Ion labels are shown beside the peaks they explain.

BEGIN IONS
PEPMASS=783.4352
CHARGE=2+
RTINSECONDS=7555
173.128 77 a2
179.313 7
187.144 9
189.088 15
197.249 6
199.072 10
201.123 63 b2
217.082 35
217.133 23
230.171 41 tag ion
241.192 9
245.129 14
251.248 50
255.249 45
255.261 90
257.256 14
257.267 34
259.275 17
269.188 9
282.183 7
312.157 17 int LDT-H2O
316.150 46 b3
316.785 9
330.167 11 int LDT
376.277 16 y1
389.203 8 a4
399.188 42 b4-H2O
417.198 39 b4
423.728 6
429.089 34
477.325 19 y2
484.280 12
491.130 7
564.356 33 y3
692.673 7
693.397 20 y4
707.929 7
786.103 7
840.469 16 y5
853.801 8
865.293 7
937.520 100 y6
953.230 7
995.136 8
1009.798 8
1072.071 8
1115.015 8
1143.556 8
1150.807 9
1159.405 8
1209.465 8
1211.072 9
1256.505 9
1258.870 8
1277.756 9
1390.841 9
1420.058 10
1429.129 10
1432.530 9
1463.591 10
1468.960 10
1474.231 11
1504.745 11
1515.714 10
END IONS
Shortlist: {"SLDTIVPFESTK[TMT6plex]": "99%"}
Mods: a TMT 6/10/11-plex tag on K12
Elemental formula: C68[13C]4H117N14[15N]O23
Calculated mass: 1564.8551 Da
Precursor error: +0.5 ppm
Bond coverage: 9 of 11
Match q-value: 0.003
From protein: Propionyl-CoA carboxylase beta chain, mitochondrial (A0A3Q2DBE6)
Protein's organism: Cyprinodon variegatus

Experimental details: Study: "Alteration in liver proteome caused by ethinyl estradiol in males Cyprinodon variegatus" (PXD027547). Source organism: Cyprinodon variegatus. Conditions of this sample: run type: fraction series; material: liver; sex: male; TMT mix: 5 ethinyl estradiol 100 ng/L pools and 5 solvent control (DMSO) pools; time: 7 days exposure. The protease here was trypsin. Which instrument? LTQ Orbitrap Elite.